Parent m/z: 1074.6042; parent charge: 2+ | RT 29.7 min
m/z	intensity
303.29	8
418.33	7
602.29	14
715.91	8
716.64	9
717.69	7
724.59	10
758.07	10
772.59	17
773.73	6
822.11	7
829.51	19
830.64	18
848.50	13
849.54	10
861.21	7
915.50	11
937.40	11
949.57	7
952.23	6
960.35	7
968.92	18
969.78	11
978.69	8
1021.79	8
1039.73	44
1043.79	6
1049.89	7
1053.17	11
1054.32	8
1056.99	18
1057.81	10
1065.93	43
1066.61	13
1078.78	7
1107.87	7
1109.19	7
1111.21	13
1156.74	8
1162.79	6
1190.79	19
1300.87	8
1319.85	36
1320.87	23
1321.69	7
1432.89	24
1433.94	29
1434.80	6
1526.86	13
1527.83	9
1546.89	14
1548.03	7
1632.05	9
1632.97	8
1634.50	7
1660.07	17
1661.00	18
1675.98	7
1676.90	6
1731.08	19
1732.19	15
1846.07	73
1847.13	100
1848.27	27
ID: VLGPVRPETQLELNIADGVK
Probability correct: 0.99
PTMs: none
Elemental formula: C95H162N26O30
Explained intensity: 57%
Residues whose order the peaks leave open: V1-L2, G3-R6, P7-E8, Q10-L11, V19-K20
Peak labels:
303.29: y(3)
418.33: y(4)
602.29: y(6)
716.64: y(7)
829.51: y(8)
1300.87: y(12)
1526.86: y(14)
968.92: y(18)^2
848.50: b(8)
949.57: b(9)
1190.79: b(11)
1319.85: b(12)
1432.89: b(13)
1546.89: b(14)
1660.07: b(15)
1731.08: b(16)
1846.07: b(17)
952.23: b(18)^2
1162.79: a(11)
1632.05: a(15)
1065.93: prec-H2O^2
1320.87: b(12) iso1
1527.83: y(14) iso1
1548.03: b(14) iso1
1661.00: b(15) iso1
1732.19: b(16) iso1
1847.13: b(17) iso1

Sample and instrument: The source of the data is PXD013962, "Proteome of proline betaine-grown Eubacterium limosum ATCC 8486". The sample comes from Eubacterium limosum. Conditions of this sample: strain: ATCC 8486; material: cells; medium: defined medium with 50 mM proline betaine; treatment: growth substrate proline betaine. Protein digestion was performed with trypsin. Measured on Orbitrap Fusion. Fragments were measured at unit resolution, so match them within 0.5 m/z.